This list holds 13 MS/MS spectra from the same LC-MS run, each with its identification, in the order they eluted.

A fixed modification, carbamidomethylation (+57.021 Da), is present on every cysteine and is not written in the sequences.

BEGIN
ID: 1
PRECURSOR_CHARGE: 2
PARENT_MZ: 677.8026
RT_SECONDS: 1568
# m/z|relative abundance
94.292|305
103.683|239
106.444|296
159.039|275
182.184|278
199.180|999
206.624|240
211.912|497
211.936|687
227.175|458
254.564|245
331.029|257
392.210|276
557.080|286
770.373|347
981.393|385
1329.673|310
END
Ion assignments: y4 = 392.210; y9 = 981.393; b2 +LI = 227.175; a2 = 199.180
First choice: LIM(ox)GCNEETGSK (confidence 90%)

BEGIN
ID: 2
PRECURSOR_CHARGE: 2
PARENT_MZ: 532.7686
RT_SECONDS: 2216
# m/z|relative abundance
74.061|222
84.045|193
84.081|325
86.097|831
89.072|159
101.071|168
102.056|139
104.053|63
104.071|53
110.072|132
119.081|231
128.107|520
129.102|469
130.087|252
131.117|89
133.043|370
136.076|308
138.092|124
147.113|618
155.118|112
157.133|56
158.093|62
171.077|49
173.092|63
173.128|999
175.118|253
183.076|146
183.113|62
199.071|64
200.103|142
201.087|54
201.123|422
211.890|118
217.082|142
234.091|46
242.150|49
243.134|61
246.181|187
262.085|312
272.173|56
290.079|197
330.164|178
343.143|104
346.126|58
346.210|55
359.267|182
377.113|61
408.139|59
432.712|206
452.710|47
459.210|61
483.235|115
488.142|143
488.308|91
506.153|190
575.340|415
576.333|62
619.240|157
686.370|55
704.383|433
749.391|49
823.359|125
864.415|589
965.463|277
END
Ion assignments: y1 +K = 147.113; y2 +V = 246.181; y3 +L = 359.267; y4 +E = 488.308; y5 +S = 575.340; y6 +E = 704.383; y7 +C = 864.415; y7++ = 432.712; y8 +T = 965.463; y8++ = 483.235; b2 +VT = 201.123; y1-H2O = 129.102; y1-NH3 = 130.087; y6-H2O = 686.370; b2-H2O = 183.113; b3-H2O = 343.143; a2 = 173.128; internal ES-H2O = 199.071; internal ES = 217.082; internal TC-CO = 234.091; internal EL = 243.134; internal TC = 262.085; internal CE = 290.079; internal SEL = 330.164; internal ESE = 346.126; internal CES = 377.113; internal ESEL = 459.210; internal CESE = 506.153; immonium T = 74.061; immonium E-H2O = 84.045; immonium K-NH3 = 84.081; immonium L/I = 86.097; immonium E = 102.056; immonium C(cam) = 133.043
First choice: VTCESELVK (confidence 99%)

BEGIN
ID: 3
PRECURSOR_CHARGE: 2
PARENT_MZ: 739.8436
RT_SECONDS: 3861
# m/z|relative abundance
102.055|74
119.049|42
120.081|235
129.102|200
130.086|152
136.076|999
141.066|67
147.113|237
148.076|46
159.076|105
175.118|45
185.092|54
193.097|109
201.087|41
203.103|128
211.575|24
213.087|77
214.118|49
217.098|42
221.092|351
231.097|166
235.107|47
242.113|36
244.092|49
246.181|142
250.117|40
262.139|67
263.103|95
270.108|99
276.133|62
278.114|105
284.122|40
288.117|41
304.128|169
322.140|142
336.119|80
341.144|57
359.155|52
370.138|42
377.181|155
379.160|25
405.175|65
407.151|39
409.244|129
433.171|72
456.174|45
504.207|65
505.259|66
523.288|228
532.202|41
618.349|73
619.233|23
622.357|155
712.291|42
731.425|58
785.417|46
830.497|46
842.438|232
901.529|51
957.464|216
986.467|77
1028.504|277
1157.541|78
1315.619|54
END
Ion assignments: y1 +K = 147.113; y2 +V = 246.181; y3 +Y = 409.244; y4 +N = 523.288; y5 +V = 622.357; y6 +Y = 785.417; y7 +G = 842.438; y8 +D = 957.464; y9 +A = 1028.504; y10 +E = 1157.541; y12 +GT = 1315.619; b2 +YG = 221.092; b3 +T = 322.140; y1-H2O = 129.102; y1-NH3 = 130.086; b3-H2O = 304.128; b4-H2O = 433.171; b5-H2O = 504.207; b6-H2O = 619.233; a2 = 193.097; internal GT-H2O = 141.066; internal GT = 159.076; internal EA = 201.087; internal TE-CO = 203.103; internal TE-H2O = 213.087; internal VN = 214.118; internal TE = 231.097; internal ADG = 244.092; internal NY-CO = 250.117; internal GTE-H2O = 270.108; internal NY = 278.114; internal GTE = 288.117; internal DGY = 336.119; internal GTEA = 359.155; internal YVN = 377.181; internal ADGY = 407.151; immonium E = 102.055; immonium Y = 136.076
First choice: YGTEADGYVNYVK (confidence 99%)
Likely also present: FDENAAVIIKDDK, charge 2, m/z 739.38; its peaks: y2 = 262.139; b2 = 263.103; y4 = 505.259; y5 = 618.349; y6 = 731.425; y7 = 830.497; y8 = 901.529

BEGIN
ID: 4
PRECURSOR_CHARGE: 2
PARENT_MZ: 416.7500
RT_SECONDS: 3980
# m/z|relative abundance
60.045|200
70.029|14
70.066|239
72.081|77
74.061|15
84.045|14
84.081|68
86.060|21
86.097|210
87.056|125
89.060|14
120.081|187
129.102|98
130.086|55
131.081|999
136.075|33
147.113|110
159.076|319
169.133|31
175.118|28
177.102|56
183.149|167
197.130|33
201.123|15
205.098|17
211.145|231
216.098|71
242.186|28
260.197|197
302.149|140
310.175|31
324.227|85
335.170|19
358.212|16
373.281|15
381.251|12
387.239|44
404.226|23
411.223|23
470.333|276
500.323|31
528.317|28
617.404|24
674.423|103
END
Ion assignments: y1 +K = 147.113; y2 +I = 260.197; y3 +I = 373.281; y4 +P = 470.333; y5 +F = 617.404; y6 +G = 674.423; b2 +SA = 159.076; b3 +G = 216.098; y1-H2O = 129.102; y1-NH3 = 130.086; y2-H2O = 242.186; a1 = 60.045; a2 = 131.081; internal GF-CO = 177.102; internal PI-CO = 183.149; internal GF = 205.098; internal PI = 211.145; internal GFP = 302.149; internal PII = 324.227; internal FPI = 358.212; immonium P = 70.066; immonium K-NH3 = 84.081; immonium L/I = 86.097; immonium F = 120.081
First choice: SAGFPIIK (confidence 99%)

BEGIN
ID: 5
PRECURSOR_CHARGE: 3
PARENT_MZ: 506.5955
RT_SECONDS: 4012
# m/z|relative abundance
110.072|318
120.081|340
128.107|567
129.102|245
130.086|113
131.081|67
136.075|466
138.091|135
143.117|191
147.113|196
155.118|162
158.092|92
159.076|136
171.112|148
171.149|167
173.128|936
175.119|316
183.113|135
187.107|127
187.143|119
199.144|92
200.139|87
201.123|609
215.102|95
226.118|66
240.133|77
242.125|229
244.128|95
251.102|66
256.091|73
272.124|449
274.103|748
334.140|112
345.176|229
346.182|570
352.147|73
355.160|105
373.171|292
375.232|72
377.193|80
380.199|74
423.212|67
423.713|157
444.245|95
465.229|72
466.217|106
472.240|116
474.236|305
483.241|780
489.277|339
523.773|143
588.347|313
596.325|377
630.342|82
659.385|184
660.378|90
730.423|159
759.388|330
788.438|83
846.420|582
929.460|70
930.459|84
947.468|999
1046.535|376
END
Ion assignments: y1 +R = 175.119; y4 +GGG = 346.182; y5 +H = 483.241; y5++ = 242.125; y6 +I = 596.325; y7++ +Y = 380.199; y8 +S = 846.420; y8++ = 423.713; y9 +T = 947.468; y9++ = 474.236; y10 +V = 1046.535; y10++ = 523.773; b2 +VT = 201.123; b4 +GD = 373.171; b5 +V = 472.240; b8 +VTS = 759.388; y1-NH3 = 158.092; y5-NH3 = 466.217; y9-H2O = 929.460; y9-H2O++ = 465.229; b2-H2O = 183.113; b3-H2O = 240.133; b4-H2O = 355.160; a2 = 173.128; a4 = 345.176; a5 = 444.245; internal TG-CO = 131.081; internal TG = 159.076; internal VV-CO = 171.149; internal DV-CO = 187.107; internal VV = 199.144; internal DV = 215.102; internal SY = 251.102; internal TGD-H2O = 256.091; internal GDV = 272.124; internal TGD = 274.103; internal TSY-H2O = 334.140; internal TSY = 352.147; immonium H = 110.072; immonium Y = 136.075
First choice: VTGDVVTSYIHGGGR (confidence 99%)

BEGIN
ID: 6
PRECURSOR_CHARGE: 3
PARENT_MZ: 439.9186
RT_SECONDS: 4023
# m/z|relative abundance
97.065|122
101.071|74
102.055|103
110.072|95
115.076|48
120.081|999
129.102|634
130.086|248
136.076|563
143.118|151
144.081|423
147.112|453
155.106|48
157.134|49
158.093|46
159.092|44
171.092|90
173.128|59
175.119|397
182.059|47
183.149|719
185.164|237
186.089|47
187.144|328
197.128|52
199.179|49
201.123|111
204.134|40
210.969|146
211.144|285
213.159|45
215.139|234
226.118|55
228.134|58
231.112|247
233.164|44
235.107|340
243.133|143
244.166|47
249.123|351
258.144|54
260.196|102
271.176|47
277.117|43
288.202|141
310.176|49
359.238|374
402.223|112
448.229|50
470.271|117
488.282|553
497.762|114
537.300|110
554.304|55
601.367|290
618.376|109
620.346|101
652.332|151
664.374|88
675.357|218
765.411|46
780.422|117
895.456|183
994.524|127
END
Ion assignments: y1 +K = 147.112; y2 +L = 260.196; y4 +YN = 537.300; y5 +D = 652.332; y6 +K = 780.422; y7 +D = 895.456; y7++ = 448.229; y8 +V = 994.524; y8++ = 497.762; y9++ +I = 554.304; y10+++ +P = 402.223; b2 +LP = 211.144; y1-H2O = 129.102; y1-NH3 = 130.086; a2 = 183.149; immonium Y = 136.076
First choice: LPIVDKDYNLK (confidence 99%)

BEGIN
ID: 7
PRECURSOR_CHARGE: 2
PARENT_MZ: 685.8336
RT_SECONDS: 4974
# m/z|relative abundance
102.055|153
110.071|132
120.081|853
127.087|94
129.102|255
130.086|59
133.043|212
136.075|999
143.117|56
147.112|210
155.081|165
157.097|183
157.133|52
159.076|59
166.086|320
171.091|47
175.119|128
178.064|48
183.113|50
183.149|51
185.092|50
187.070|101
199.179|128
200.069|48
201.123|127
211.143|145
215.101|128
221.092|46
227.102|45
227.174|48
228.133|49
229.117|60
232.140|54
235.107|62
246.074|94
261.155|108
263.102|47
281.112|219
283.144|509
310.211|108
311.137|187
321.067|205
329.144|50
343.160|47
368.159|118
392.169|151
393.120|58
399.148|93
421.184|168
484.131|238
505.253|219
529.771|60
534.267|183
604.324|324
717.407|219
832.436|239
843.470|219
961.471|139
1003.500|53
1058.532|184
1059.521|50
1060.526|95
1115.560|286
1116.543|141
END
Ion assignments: y1 +K = 147.112; y2 +N = 261.155; y3 +C = 421.184; y4 +L = 534.267; y7 +PLV = 843.470; y8 +C = 1003.500; y9 +G = 1060.526; b2 +YF = 311.137; b3 +G = 368.159; y1-H2O = 129.102; y1-NH3 = 130.086; a2 = 283.144; internal PL-CO = 183.149; internal PL = 211.143; internal PLV = 310.211; immonium F = 120.081; immonium C(cam) = 133.043; immonium Y = 136.075
First choice: YFGCPLVLCNK (confidence 99%)

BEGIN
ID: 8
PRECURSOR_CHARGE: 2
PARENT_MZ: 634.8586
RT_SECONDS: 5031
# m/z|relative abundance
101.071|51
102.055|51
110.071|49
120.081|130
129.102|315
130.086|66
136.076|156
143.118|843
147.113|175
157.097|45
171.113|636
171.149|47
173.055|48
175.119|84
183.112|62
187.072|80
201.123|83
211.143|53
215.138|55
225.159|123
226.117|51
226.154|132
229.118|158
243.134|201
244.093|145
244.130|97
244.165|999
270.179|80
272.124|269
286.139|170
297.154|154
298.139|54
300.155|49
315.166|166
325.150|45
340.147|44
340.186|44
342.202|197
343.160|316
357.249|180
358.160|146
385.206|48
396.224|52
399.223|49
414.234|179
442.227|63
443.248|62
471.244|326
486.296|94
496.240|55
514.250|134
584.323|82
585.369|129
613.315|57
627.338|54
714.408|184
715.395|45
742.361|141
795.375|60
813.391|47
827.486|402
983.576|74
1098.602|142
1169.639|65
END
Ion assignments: y1 +K = 147.113; y2 +P = 244.165; y3 +I = 357.249; y4 +E = 486.296; y6 +EV = 714.408; y7 +L = 827.486; y9 +GV = 983.576; y10 +D = 1098.602; y11 +A = 1169.639; b2 +VA = 171.113; b3 +D = 286.139; b4 +G = 343.160; b5 +V = 442.227; y1-H2O = 129.102; y1-NH3 = 130.086; y2-H2O = 226.154; b4-H2O = 325.150; a2 = 143.118; a4 = 315.166; a5 = 414.234; internal GV = 157.097; internal DG = 173.055; internal AD = 187.072; internal EV-CO = 201.123; internal IP = 211.143; internal LE-CO = 215.138; internal EV = 229.118; internal LE = 243.134; internal ADG = 244.093; internal GVL = 270.179; internal DGV = 272.124; internal EVE-H2O = 340.147; internal EIP = 340.186; internal VLE = 342.202; internal EVE = 358.160; internal DGVL = 385.206; internal GVLE = 399.223; internal LEVE = 471.244; immonium E = 102.055
First choice: VADGVLEVEIPK (confidence 99%)

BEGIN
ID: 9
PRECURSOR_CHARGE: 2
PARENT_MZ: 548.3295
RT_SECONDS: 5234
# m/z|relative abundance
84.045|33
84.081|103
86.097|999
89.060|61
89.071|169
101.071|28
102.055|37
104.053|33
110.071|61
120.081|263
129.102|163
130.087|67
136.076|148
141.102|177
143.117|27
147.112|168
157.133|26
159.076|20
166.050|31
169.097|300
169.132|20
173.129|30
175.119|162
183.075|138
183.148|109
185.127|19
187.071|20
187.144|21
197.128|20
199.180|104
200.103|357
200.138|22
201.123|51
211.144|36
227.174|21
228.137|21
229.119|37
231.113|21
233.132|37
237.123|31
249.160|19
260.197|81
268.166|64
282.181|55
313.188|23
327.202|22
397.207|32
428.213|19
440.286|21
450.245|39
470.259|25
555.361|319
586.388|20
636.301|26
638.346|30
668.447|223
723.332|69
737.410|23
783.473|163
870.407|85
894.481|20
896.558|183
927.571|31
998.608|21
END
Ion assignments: y1 +R = 175.119; y5 = 555.361; y6 +I = 668.447; y7 +D = 783.473; y8 +L = 896.558; b2 +AQ = 200.103; b3 +L = 313.188; b4 +D = 428.213; b6 +IP = 638.346; b2-NH3 = 183.075; internal PA-CO = 141.102; internal AI-CO = 157.133; internal PA = 169.097; internal IP-CO = 183.148; internal AI = 185.127; internal LD-CO = 201.123; internal IP = 211.144; internal LD = 229.119; internal IPA = 282.181; internal DIPA = 397.207; internal QLDI = 470.259; immonium Q-NH3 = 84.045; immonium L/I = 86.097; immonium Q = 101.071
First choice: AQLDIPAIVR (confidence 99%)

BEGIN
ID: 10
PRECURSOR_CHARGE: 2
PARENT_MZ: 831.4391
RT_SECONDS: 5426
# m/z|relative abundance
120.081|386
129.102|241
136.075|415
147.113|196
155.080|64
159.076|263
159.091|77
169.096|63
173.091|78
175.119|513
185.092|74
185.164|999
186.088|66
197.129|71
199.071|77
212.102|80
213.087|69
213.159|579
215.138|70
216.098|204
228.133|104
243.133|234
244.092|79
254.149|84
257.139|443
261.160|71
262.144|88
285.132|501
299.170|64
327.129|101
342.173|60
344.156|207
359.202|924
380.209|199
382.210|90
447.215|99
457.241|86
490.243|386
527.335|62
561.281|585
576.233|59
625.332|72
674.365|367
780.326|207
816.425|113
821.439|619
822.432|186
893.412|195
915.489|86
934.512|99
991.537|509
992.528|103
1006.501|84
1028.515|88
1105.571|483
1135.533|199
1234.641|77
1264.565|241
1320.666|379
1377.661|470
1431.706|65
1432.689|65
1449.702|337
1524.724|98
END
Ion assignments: y1 +R = 175.119; y3 +PS = 359.202; y4 +M = 490.243; y5 +A = 561.281; y6 +I = 674.365; y7 +F = 821.439; y8 +L = 934.512; y9 +G = 991.537; y10 +N = 1105.571; y12 +SQ = 1320.666; y13 +E = 1449.702; b2 +VI = 213.159; y3-NH3 = 342.173; y13-H2O = 1431.706; y13-NH3 = 1432.689; a2 = 185.164; p-H2O++ = 822.432; internal PS = 185.092; internal IE-CO = 215.138; internal SQ = 216.098; internal IE = 243.133; internal LF = 261.160; immonium F = 120.081; y9 isotope = 992.528
First choice: VIESQNGLFIAMPSR (confidence 99%)

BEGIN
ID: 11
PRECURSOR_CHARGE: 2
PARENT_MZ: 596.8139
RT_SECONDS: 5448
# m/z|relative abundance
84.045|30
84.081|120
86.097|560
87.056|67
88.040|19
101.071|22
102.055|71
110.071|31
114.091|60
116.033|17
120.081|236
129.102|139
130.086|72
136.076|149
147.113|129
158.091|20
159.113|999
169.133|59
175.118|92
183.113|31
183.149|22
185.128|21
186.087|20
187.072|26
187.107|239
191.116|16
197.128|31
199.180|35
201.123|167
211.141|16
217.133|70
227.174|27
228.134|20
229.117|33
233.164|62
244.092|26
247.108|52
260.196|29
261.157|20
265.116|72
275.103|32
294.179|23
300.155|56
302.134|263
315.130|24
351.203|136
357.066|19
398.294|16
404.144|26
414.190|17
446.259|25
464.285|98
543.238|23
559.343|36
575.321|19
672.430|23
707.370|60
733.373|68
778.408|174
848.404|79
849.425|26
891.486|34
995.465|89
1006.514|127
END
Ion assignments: y1 +K = 147.113; y2 +F = 294.179; y3 +G = 351.203; y4 +L = 464.285; y6 +NE = 707.370; y7 +A = 778.408; y8 +I = 891.486; y9 +D = 1006.514; b2 +SV = 187.107; b3 +D = 302.134; y1-H2O = 129.102; y1-NH3 = 130.086; y5-H2O = 575.321; a2 = 159.113; internal AN-CO = 158.091; internal IA = 185.128; internal AN = 186.087; internal DI-CO = 201.123; internal DI = 229.117; internal NE = 244.092; internal DIA = 300.155; internal ANE = 315.130; immonium E-H2O = 84.045; immonium K-NH3 = 84.081; immonium L/I = 86.097; immonium N = 87.056; immonium D = 88.040; immonium E = 102.055; immonium F = 120.081
First choice: SVDIANELGFK (confidence 99%)

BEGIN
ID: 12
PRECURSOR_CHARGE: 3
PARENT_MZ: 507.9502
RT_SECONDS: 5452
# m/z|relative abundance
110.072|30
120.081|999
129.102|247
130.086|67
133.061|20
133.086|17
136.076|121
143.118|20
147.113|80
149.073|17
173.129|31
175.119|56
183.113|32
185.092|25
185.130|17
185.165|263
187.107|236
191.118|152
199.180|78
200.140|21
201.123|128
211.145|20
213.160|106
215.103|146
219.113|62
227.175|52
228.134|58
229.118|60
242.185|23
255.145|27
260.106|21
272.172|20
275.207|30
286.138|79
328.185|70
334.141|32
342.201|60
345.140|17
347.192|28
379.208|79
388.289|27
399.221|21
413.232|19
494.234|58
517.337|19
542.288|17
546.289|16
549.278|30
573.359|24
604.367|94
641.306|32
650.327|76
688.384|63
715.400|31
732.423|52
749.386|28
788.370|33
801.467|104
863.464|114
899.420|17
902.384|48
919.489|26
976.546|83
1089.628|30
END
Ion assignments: y1 +K = 147.113; y2 +K = 275.207; y3 +L = 388.289; y4 +E = 517.337; y5 +S = 604.367; y6 +Q = 732.423; y7 +M = 863.464; y8 +L = 976.546; y9 +L = 1089.628; b2 +FA = 219.113; b3 +D = 334.141; b5 +VL = 546.289; y1-H2O = 129.102; y1-NH3 = 130.086; y6-NH3 = 715.400; a2 = 191.118; internal VL-CO = 185.165; internal DV-CO = 187.107; internal LL-CO = 199.180; internal VL = 213.160; internal DV = 215.103; internal LL = 227.175; internal LK = 242.185; internal MQ = 260.106; internal ADV = 286.138; internal DVL = 328.185; internal QSE = 345.140; internal ADVL = 399.221; immonium F = 120.081
First choice: FADVLLMQSELKK (confidence 99%)

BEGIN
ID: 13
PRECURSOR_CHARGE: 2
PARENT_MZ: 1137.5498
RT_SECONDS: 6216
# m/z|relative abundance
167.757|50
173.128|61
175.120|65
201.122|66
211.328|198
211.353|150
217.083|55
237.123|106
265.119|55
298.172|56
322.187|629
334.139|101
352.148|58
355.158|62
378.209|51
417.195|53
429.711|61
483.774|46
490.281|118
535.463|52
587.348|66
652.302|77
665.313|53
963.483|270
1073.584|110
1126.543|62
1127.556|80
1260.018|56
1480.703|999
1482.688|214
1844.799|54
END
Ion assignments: y1 +R = 175.120; y2 +F = 322.187; y6 = 652.302; y9 +PTL = 963.483; y10 +Y = 1126.543; y13 +PQE = 1480.703; b2 +TY = 265.119; b3 +S = 352.148; b3-H2O = 334.139; a2 = 237.123; internal SL-CO = 173.128; internal SL = 201.122; internal DT = 217.083; internal PQE = 355.158; internal SLDT = 417.195; y10 isotope = 1127.556
First choice: TYSLDTLPQEYPTLGTGDFR (confidence 90%)

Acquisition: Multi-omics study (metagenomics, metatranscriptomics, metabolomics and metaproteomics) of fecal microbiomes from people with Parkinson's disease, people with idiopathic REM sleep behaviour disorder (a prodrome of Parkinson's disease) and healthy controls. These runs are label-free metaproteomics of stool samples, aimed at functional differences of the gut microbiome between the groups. Experimental condition: organism: human gut metagenome; material: feces. Proteolytic enzyme: trypsin. Mass spectrometer: Q Exactive HF.